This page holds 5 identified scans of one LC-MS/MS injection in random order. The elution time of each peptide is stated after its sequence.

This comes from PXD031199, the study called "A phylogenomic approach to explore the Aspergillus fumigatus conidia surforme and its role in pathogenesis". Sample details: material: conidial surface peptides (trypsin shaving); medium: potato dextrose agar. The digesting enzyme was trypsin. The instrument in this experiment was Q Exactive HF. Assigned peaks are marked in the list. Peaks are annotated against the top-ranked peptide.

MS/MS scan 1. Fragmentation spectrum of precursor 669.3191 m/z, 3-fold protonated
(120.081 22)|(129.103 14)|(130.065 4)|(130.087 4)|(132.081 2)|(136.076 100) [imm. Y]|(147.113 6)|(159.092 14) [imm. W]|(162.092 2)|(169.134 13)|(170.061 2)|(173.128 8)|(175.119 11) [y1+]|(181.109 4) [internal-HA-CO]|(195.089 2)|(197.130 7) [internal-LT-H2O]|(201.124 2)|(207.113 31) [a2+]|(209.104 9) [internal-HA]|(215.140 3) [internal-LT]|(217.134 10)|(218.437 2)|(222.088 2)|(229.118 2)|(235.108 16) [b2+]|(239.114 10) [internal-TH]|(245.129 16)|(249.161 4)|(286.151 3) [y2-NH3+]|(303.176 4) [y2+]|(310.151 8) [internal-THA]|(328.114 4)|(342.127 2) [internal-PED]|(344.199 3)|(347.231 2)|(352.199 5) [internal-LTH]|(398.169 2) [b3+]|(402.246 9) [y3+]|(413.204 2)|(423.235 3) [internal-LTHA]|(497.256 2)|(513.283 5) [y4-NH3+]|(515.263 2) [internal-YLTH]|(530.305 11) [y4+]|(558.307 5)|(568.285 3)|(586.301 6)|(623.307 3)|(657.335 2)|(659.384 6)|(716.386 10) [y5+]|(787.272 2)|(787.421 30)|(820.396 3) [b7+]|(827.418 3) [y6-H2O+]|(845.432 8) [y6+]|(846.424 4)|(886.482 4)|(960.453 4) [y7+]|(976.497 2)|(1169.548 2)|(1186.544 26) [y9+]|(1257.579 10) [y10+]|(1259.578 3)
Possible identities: {"YAYLTHAPEDEWQVQR": "99%"}
RT (min): 50.9

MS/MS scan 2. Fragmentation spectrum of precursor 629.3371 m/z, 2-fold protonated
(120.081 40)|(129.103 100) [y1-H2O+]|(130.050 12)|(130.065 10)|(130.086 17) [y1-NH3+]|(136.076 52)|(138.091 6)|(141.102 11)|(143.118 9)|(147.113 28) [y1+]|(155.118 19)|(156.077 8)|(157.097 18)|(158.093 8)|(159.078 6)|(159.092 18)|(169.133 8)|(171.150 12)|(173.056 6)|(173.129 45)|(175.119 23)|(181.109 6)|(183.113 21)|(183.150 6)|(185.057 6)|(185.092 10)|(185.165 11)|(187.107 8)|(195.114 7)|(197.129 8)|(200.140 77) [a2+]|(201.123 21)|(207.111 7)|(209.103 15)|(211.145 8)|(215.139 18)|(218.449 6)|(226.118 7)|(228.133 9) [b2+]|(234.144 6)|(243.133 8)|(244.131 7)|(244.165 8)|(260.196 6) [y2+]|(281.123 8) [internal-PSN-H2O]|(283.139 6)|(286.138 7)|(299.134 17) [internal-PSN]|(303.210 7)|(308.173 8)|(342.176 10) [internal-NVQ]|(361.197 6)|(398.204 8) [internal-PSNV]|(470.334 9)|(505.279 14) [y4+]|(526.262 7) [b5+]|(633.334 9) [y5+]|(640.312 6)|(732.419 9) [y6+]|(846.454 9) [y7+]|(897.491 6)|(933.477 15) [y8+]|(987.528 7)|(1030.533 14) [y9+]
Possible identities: {"NLPSNVQNMIK": "99%"}
RT (min): 47.3

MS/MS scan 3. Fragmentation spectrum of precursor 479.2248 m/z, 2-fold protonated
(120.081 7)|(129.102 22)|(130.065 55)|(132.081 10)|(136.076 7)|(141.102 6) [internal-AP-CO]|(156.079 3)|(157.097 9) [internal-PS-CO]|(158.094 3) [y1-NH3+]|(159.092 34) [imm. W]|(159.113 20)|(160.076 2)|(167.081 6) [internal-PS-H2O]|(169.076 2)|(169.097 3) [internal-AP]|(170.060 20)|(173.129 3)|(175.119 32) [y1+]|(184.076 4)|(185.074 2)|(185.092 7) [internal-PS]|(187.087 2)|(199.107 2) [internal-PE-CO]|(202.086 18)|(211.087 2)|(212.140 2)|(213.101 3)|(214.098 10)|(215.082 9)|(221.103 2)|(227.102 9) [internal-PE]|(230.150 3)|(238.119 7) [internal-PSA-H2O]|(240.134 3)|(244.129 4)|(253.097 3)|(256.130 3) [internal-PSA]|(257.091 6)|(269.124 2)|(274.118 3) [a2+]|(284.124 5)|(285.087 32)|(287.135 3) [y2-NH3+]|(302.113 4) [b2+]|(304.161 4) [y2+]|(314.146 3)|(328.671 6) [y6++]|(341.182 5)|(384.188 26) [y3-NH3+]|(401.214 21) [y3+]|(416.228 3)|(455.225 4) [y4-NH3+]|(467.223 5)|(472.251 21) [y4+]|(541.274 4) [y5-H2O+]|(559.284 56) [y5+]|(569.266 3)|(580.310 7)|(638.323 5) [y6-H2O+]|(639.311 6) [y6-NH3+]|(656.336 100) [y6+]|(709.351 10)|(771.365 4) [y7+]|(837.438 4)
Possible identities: {"WDPSAPER": "99%"}
RT (min): 28.1

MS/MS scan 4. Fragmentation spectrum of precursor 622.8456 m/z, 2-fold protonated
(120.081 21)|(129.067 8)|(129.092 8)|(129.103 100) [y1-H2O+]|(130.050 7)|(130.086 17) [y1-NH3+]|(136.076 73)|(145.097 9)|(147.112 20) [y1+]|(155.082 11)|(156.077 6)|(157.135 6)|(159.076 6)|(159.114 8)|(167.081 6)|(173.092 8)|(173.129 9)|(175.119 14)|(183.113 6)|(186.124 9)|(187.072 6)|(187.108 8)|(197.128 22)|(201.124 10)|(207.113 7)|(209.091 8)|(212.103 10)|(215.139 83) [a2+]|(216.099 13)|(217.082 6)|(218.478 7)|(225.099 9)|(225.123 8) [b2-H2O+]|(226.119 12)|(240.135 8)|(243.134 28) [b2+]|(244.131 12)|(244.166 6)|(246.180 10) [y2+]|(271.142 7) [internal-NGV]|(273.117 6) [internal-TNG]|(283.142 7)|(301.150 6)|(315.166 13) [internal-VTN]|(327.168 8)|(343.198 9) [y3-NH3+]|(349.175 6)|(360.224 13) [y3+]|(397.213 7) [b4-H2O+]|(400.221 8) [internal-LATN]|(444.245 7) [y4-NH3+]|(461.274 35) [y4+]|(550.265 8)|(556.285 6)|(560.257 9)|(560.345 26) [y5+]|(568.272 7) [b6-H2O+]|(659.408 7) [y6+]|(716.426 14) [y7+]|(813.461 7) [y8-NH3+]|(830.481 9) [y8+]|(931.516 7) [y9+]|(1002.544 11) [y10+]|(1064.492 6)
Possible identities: {"ELATNGVVTNVK": "99%"}
RT (min): 32.9

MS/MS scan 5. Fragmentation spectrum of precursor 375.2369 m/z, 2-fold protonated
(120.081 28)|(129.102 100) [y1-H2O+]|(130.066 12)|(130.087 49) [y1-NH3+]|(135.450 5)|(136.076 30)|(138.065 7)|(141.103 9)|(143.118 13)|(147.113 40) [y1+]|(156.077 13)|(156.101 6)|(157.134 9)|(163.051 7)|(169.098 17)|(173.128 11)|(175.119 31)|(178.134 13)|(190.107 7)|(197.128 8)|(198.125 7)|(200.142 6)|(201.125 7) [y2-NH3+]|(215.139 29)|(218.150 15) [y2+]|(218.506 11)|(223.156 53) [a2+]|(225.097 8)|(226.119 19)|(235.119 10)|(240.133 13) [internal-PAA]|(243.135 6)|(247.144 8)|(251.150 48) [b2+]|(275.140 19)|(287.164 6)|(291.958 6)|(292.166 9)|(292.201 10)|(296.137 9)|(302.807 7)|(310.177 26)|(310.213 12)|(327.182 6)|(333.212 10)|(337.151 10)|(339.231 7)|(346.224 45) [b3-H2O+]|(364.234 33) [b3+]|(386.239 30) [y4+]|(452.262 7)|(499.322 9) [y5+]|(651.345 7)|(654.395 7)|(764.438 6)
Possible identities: {"HIIPAAK": "90%"}
RT (min): 32.0